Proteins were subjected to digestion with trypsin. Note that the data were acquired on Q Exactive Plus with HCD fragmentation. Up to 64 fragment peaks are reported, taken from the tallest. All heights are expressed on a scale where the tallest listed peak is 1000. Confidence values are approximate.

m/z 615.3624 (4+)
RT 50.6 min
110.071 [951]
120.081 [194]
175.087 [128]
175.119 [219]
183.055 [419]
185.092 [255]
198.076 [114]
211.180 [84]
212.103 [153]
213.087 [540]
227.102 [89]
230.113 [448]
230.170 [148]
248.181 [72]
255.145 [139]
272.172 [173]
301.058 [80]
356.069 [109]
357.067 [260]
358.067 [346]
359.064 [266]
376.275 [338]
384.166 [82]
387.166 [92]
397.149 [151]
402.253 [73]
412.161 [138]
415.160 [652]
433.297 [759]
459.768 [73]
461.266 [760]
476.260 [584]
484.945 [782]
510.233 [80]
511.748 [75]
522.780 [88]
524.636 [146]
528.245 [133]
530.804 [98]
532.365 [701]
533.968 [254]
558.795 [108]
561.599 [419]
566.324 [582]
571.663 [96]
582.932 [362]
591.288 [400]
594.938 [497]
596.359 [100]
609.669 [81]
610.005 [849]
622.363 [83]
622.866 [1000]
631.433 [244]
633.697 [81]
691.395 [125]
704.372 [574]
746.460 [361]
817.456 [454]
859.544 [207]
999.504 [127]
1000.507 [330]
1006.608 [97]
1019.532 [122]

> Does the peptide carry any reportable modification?
Yes (a TMT 6/10/11-plex tag on the N-terminus, a TMT 6/10/11-plex tag on K1 and a TMT 6/10/11-plex tag on K17).

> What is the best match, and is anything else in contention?
1. [TMT6plex]-K[TMT6plex]TDDAAALHAFLDVVGK[TMT6plex] [high]

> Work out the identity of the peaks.
110.071 imm(H) | 120.081 imm(F) | 230.170 tag ion | 376.275 y1 | 402.253 b3 2+ | 433.297 y2 | 459.768 b4 2+ | 461.266 b9 3+ | 484.945 b10 3+ | 530.804 b6 2+ | 532.365 y3 | 533.968 b11 3+ | 566.324 b7 2+ | 571.663 b12 3+ | 610.005 b13 3+ | 622.866 b8 2+ | 631.433 y4 | 691.395 b9 2+ | 746.460 y5 | 859.544 y6 | 1006.608 y7